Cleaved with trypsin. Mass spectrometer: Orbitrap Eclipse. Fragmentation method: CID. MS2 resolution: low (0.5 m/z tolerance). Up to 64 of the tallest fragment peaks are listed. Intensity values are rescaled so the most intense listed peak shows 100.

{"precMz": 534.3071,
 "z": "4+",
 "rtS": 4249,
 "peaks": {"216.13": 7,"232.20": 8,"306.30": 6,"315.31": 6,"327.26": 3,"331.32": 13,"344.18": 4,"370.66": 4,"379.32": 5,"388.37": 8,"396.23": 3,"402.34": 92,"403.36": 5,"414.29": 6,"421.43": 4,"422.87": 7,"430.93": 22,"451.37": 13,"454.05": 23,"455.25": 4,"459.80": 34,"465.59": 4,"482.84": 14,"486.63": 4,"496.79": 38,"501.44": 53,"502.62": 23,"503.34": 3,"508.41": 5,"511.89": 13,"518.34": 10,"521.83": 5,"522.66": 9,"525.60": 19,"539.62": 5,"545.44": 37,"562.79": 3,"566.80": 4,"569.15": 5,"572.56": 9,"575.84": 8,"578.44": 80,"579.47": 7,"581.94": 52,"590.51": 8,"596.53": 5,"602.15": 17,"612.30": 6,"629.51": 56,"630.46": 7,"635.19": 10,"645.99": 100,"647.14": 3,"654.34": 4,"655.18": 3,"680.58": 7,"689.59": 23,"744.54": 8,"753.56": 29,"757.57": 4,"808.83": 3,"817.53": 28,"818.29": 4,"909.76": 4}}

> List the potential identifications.
1. [TMTpro]-RFVQEVVQSQQVAVGR 0.99

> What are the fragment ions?
232.20 (y2); 331.32 (y3); 402.34 (y4); 403.36 (y4 isotope); 422.87 (y8(2+)); 482.84 (b5(2+)); 501.44 (y5); 502.62 (y5 isotope); 581.94 (b7(2+)); 590.51 (b2-H2O); 629.51 (y6); 630.46 (y6 isotope); 645.99 (b8(2+)); 689.59 (b9(2+) or b3-H2O); 744.54 (b10-H2O(2+)); 753.56 (b10(2+)); 757.57 (y7); 817.53 (b11(2+) or b4-H2O)